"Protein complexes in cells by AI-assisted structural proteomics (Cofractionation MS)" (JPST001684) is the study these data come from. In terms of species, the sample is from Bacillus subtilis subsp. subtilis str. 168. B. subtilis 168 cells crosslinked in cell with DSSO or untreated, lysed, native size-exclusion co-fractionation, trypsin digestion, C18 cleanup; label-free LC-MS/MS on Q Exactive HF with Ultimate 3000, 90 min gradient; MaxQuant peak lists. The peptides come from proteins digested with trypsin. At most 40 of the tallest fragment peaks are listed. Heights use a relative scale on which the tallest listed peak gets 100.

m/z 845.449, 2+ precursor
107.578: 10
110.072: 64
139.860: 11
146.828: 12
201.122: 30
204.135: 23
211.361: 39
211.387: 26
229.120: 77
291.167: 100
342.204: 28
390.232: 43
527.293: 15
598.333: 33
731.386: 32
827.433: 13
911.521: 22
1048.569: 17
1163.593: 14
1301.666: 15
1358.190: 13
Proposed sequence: VELENGHTVLAHVSGK, probability 0.99
Mods: none
Bond coverage: 9 of 15
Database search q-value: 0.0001
Source protein: Translation initiation factor IF-1 (infA, P20458)
Fragment annotation: immonium H 110.072; a2 201.122; y2 204.135; b2 229.120; y3 291.167; b3 342.204; y4 390.232; y5 527.293; y6 598.333; y14²⁺ 731.386; y9 911.521; y10 1048.569; b11 1163.593